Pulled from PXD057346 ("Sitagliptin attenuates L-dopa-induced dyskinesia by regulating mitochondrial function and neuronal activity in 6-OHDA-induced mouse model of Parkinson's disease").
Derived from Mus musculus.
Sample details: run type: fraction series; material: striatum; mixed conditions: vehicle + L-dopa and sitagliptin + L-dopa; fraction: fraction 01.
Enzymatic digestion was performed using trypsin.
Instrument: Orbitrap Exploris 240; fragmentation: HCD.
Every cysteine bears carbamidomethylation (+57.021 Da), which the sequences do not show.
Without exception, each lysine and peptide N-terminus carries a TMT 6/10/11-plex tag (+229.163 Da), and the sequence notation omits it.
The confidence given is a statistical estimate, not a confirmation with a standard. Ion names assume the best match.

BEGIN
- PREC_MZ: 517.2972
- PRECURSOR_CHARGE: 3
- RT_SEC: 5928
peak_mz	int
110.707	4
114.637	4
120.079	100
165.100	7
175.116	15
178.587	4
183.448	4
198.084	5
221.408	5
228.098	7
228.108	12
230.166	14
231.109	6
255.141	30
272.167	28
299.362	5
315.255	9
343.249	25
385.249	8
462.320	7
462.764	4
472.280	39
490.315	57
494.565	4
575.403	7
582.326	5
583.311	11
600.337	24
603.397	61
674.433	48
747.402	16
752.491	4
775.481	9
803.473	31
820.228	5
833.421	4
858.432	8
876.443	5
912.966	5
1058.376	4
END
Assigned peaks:
mz,ion
175.12,y1
272.17,y2
385.25,y3
472.28,y4
600.34,y5
747.40,y6
876.44,y7
343.25,b1
490.32,b2
603.40,b3
674.43,b4
803.47,b5
255.14,y2-17
582.33,y5-18
583.31,y5-17
858.43,y7-18
315.26,a1
462.32,a2
575.40,a3
775.48,a5
120.08,imm. F
230.17,intact tag
Call: LFLAEFQSIPR
Assignment confidence: almost certain
Next best: -
Mods: only the fixed ones | Precursor mass error: -10.9 ppm | Explained intensity: 85% | Bond coverage: 10 of 10